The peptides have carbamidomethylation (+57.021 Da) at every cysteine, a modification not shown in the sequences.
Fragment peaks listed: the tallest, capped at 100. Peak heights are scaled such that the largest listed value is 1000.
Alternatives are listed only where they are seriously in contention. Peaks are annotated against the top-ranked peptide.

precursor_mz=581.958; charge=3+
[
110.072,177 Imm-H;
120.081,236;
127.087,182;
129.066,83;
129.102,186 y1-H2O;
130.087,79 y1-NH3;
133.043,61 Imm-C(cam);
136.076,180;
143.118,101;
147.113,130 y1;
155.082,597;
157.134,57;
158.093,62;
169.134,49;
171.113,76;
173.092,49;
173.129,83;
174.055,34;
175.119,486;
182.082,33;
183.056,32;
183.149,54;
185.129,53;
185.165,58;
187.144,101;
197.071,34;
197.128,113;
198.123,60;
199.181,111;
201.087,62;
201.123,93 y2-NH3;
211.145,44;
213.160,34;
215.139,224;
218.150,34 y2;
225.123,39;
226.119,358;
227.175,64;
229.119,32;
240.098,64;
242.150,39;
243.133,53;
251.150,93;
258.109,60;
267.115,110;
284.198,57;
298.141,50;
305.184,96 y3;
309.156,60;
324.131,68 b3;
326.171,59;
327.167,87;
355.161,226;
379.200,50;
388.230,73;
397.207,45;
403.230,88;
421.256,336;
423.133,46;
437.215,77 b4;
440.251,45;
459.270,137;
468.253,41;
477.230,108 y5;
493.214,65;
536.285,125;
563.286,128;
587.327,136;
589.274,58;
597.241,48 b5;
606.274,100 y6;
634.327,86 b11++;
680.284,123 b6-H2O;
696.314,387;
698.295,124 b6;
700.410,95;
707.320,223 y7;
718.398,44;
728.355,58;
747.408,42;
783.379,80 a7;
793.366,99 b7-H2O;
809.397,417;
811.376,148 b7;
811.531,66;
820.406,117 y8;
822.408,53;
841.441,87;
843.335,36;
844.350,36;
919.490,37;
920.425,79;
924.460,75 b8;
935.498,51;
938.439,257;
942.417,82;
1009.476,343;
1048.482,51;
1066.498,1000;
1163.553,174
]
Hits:
1) N[Deamidated]AHLCTLILTEGDSAK (secure, 98%)
Chemical formula: C73H122N20O27S
Theoretical neutral mass: 1742.8509 Da
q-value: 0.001
Observed mass: 1742.852 Da
Residues the ladder does not order: N1-H3, G12-D13

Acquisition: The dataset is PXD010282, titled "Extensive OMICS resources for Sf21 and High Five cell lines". The study covers Spodoptera frugiperda and Trichoplusia ni. The sample was digested using trypsin. Fragment peaks have been charge-reduced to 1+ wherever their charge could be determined.